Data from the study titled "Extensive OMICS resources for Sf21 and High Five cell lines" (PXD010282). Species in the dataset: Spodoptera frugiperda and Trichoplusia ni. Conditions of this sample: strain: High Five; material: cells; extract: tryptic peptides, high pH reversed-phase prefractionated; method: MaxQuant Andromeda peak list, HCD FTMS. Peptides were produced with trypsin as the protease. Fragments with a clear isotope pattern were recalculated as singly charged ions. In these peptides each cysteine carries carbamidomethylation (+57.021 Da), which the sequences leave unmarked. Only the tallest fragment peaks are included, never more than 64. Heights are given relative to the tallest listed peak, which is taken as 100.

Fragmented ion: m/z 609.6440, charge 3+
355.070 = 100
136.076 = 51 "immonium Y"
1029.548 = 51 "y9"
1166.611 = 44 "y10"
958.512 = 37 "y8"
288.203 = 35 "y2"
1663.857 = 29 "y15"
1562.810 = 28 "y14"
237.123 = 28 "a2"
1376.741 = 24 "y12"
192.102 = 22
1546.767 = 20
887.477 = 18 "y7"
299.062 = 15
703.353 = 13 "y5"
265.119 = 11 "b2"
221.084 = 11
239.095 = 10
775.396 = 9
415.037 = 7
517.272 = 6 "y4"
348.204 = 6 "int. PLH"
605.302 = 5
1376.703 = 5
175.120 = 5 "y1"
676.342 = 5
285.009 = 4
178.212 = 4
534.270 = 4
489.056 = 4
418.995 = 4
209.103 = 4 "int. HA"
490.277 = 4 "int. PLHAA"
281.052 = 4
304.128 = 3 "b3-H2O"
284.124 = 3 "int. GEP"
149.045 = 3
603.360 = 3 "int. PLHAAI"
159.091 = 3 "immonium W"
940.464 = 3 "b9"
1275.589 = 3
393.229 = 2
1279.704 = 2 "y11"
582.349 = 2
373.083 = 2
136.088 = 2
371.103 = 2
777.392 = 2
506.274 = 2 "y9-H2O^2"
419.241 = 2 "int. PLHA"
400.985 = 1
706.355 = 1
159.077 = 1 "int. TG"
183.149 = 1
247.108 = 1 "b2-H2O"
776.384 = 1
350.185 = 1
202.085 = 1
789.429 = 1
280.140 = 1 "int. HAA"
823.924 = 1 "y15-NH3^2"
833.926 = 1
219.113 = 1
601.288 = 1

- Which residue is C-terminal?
  Arginine, symbol R.

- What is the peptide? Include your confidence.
  1) YTGEPLHAAIAWNDIR: very high, 99%

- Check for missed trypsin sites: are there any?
  None were missed.

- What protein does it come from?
  glycerol kinase (LOC118276660, A0A9R0F1L3, Spodoptera frugiperda), residues 140 to 155 (shared; other genes: 2).

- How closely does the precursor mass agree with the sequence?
  Calculated m/z: 609.6443; error: -0.5 ppm.

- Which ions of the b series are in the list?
  b2 and b9.